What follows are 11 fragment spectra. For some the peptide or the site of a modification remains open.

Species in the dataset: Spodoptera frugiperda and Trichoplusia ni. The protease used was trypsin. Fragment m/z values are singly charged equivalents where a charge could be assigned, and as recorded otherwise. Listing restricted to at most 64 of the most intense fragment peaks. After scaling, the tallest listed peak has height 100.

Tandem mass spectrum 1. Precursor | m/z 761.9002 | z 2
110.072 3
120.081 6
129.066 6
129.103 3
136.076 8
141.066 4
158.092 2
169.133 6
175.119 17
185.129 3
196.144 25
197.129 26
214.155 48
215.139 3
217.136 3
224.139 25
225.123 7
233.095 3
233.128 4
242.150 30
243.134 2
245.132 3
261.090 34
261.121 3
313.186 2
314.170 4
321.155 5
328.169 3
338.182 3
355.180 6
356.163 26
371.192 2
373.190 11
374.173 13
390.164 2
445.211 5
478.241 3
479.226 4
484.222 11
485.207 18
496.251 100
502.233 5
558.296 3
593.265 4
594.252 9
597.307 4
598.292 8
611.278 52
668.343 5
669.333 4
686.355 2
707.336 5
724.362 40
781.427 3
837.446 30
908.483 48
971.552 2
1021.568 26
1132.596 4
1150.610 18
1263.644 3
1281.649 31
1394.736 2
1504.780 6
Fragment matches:
908.483 → y7
1021.568 → y8
1150.610 → y9
129.103 → y1-H2O
1132.596 → y9-H2O
136.076 → immonium Y
Rank 1: RTDELLYQM[Oxidation]IPK
Probability: 20%
Not ruled out: ELARLESDGTIYR - 20%
Measured neutral mass: 1521.786 Da

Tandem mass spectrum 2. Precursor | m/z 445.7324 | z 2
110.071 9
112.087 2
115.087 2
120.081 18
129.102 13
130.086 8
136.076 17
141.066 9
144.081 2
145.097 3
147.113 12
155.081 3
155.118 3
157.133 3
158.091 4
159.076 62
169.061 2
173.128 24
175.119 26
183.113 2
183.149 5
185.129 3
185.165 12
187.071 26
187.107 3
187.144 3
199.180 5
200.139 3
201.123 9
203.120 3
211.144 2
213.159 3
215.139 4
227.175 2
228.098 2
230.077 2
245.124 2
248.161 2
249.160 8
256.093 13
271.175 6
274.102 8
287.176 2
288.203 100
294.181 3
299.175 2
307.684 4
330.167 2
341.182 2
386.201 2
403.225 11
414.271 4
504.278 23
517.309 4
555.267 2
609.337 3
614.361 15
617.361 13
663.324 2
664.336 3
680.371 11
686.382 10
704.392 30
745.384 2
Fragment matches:
175.119 → y1
288.203 → y2
403.225 → y3
504.278 → y4
617.361 → y5
704.392 → y6
187.071 → b2
274.102 → b3
158.091 → y1-NH3
271.175 → y2-NH3
386.201 → y3-NH3
686.382 → y6-H2O
169.061 → b2-H2O
256.093 → b3-H2O
159.076 → a2
173.128 → SL-CO internal
183.113 → SL-H2O internal
187.144 → LT-CO internal
201.123 → SL internal
215.139 → LT internal
330.167 → LTD internal
112.087 → immonium R-NH3
Rank 1: DASLTDIR
Probability: 95%
Molecular formula: C36H63N11O15
Calculated mass: 889.4505 Da
Measured neutral mass: 889.450 Da

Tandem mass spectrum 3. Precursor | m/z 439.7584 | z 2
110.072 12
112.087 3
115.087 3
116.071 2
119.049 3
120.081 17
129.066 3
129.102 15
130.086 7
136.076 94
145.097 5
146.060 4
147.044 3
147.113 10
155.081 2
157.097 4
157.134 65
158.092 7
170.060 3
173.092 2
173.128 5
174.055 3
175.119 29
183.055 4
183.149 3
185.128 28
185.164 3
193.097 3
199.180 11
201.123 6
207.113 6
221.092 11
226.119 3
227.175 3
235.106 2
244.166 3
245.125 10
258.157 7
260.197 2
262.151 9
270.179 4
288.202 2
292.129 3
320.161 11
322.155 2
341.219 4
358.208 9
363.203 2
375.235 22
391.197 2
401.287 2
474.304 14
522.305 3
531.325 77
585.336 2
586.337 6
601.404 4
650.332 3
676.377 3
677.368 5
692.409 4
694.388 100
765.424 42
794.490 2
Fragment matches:
175.119 → y1
262.151 → y2
375.235 → y3
474.304 → y4
531.325 → y5
694.388 → y6
765.424 → y7
185.128 → b2
158.092 → y1-NH3
245.125 → y2-NH3
358.208 → y3-NH3
676.377 → y6-H2O
677.368 → y6-NH3
157.134 → a2
129.102 → GV-CO internal
157.097 → GV internal
173.128 → LS-CO internal
193.097 → YG-CO internal
201.123 → LS internal
207.113 → AY-CO internal
221.092 → YG internal
235.106 → AY internal
270.179 → GVL internal
292.129 → AYG internal
320.161 → YGV internal
391.197 → AYGV internal
112.087 → immonium R-NH3
136.076 → immonium Y
Rank 1: LAYGVLSR
Probability: 99%
Molecular formula: C40H67N11O11
Calculated mass: 877.5022 Da
Measured neutral mass: 877.502 Da

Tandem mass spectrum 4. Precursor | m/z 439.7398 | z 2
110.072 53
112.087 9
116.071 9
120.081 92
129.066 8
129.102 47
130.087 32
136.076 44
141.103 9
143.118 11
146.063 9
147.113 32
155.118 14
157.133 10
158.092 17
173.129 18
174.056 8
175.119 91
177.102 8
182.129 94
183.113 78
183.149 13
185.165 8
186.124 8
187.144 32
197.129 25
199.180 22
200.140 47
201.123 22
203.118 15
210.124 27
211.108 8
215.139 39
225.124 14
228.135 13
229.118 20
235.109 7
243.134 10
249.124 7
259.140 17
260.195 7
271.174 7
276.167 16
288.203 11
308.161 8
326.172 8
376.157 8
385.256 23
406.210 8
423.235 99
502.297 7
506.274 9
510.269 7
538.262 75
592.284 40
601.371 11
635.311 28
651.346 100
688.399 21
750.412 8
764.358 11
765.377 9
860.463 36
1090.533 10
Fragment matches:
175.119 → y1
276.167 → y2
423.235 → y3
538.262 → y4
651.346 → y5
750.412 → y6
228.135 → b2
158.092 → y1-NH3
259.140 → y2-NH3
406.210 → y3-NH3
210.124 → b2-H2O
211.108 → b2-NH3
200.140 → a2
112.087 → immonium R-NH3
120.081 → immonium F
Rank 1: QVLDFTR
Probability: 98%
Molecular formula: C39H63N11O12
Calculated mass: 877.4658 Da
Measured neutral mass: 877.465 Da

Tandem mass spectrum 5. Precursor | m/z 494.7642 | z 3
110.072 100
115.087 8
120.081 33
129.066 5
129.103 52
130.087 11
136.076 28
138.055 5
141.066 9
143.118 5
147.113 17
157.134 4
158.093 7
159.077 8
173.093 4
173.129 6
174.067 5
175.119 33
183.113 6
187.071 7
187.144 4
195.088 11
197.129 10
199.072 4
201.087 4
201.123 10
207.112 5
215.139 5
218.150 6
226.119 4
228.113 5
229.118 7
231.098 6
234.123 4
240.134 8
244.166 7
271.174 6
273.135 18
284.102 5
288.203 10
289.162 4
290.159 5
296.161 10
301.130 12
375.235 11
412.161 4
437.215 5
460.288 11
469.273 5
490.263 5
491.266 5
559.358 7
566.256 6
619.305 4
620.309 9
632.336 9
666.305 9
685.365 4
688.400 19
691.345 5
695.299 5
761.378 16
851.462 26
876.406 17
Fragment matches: no ion series assigned
Rank 1: no peptide assigned
Measured neutral mass: 1481.271 Da

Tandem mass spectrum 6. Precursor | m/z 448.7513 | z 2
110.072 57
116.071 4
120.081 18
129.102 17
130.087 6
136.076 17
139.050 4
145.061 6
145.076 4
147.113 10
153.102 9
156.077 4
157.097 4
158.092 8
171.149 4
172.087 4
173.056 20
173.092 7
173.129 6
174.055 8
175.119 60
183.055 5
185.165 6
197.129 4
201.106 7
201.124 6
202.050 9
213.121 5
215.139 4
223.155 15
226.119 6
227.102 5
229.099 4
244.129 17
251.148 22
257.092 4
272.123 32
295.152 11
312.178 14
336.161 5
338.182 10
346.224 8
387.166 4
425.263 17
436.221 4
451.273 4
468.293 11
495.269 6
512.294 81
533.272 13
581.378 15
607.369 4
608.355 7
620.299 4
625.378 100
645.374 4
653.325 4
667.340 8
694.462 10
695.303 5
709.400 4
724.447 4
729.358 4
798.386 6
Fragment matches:
175.119 → y1
312.178 → y2
425.263 → y3
512.294 → y4
625.378 → y5
724.447 → y6
173.056 → b2
272.123 → b3
158.092 → y1-NH3
295.152 → y2-NH3
495.269 → y4-NH3
607.369 → y5-H2O
608.355 → y5-NH3
145.061 → a2
244.129 → a3
129.102 → GV-CO internal
157.097 → GV internal
173.129 → LS-CO internal
201.124 → LS internal
223.155 → IH-CO internal
251.148 → IH internal
338.182 → SIH internal
110.072 → immonium H
Rank 1: DGVLSIHR
Probability: 95%
Molecular formula: C38H65N13O12
Calculated mass: 895.4876 Da
Measured neutral mass: 895.488 Da

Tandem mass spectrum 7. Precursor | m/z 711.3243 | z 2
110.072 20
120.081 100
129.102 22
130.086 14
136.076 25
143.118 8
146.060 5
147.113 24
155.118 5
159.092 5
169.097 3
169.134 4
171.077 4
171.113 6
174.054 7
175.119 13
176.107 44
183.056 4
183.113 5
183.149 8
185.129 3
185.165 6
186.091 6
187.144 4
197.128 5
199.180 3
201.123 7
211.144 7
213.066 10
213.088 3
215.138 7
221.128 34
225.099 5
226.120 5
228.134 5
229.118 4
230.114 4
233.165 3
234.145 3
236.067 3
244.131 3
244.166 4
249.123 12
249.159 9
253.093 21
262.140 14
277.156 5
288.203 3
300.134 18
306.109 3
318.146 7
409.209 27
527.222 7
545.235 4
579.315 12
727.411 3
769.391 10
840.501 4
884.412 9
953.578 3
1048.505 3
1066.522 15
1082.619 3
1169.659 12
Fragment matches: no ion series assigned
Rank 1: none found
Measured neutral mass: 1420.634 Da

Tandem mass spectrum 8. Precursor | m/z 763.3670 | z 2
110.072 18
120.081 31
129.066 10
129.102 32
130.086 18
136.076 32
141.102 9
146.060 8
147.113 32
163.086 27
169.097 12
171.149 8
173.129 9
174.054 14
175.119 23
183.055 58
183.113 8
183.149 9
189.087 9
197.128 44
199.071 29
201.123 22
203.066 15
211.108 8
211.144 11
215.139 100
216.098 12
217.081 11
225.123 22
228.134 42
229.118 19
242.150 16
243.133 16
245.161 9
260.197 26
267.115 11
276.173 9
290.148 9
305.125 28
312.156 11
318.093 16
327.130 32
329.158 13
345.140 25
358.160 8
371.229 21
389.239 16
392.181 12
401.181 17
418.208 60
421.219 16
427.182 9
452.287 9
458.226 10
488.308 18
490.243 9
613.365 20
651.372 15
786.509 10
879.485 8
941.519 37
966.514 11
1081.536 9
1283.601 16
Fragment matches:
147.113 → y1
260.197 → y2
389.239 → y3
488.308 → y4
651.372 → y5
879.485 → y7
966.514 → y8
1081.536 → y9
1283.601 → y11
243.133 → b2
129.102 → y1-H2O
130.086 → y1-NH3
371.229 → y3-H2O
225.123 → b2-H2O
312.156 → b3-H2O
427.182 → b4-H2O
215.139 → a2
318.093 → SDD internal
392.181 → DLY internal
136.076 → immonium Y
Rank 1: ELSDDSDLYVELK
Probability: 99%
Molecular formula: C66H104N14O27
Calculated mass: 1524.7195 Da
Measured neutral mass: 1524.719 Da

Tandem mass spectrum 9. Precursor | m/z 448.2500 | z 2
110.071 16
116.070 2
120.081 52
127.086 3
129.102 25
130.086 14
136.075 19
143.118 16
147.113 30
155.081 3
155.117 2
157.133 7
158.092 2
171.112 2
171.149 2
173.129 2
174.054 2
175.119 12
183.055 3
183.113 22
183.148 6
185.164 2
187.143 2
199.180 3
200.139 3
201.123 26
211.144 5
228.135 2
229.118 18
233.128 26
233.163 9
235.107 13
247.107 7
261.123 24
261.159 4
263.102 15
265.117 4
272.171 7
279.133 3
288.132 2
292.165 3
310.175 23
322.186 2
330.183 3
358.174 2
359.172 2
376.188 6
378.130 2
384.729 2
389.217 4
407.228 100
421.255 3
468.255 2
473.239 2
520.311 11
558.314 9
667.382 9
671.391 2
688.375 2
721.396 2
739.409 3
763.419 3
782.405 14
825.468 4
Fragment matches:
147.113 → y1
310.175 → y2
407.228 → y3
520.311 → y4
667.382 → y5
782.405 → y6
229.118 → b2
376.188 → b3
129.102 → y1-H2O
130.086 → y1-NH3
292.165 → y2-H2O
389.217 → y3-H2O
358.174 → b3-H2O
201.123 → a2
183.148 → LP-CO internal
211.144 → LP internal
233.128 → PY-CO internal
233.163 → FL-CO internal
235.107 → DF-CO internal
261.123 → PY internal
261.159 → FL internal
263.102 → DF internal
473.239 → DFLP internal
120.081 → immonium F
136.075 → immonium Y
Rank 1: LDFLPYK
Probability: 98%
Molecular formula: C45H66N8O11
Calculated mass: 894.4851 Da
Measured neutral mass: 894.485 Da

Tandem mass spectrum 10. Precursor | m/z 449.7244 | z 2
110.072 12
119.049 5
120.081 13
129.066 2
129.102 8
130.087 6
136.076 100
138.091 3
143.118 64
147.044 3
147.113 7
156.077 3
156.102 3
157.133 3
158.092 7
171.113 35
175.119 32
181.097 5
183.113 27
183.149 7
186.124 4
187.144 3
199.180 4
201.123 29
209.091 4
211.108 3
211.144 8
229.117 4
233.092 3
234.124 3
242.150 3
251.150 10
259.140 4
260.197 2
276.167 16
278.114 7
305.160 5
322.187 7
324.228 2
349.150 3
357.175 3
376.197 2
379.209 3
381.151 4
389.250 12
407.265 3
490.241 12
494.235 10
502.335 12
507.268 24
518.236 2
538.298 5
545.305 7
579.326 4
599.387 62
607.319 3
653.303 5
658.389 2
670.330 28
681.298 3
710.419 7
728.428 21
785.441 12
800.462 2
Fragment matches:
175.119 → y1
322.187 → y2
507.268 → y4
670.330 → y5
229.117 → b2
158.092 → y1-NH3
305.160 → y2-NH3
376.197 → y3-NH3
490.241 → y4-NH3
653.303 → y5-NH3
211.108 → b2-H2O
201.123 → a2
349.150 → YNA internal
120.081 → immonium F
136.076 → immonium Y
Rank 1: EVYNAFR
Probability: 55%
Measured neutral mass: 897.434 Da

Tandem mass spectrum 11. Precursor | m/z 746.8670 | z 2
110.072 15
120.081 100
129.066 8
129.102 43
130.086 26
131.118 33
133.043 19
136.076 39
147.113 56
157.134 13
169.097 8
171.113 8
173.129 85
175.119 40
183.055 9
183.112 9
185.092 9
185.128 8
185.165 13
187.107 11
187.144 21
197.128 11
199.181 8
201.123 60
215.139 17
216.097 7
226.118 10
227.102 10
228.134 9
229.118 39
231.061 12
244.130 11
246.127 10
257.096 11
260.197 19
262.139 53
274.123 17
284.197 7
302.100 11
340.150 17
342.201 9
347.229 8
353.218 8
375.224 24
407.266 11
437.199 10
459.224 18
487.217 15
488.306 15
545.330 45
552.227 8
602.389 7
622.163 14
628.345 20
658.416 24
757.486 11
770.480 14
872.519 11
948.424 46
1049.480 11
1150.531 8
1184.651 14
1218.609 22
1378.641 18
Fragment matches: no ion series assigned
Rank 1: no peptide assigned
Measured neutral mass: 1491.719 Da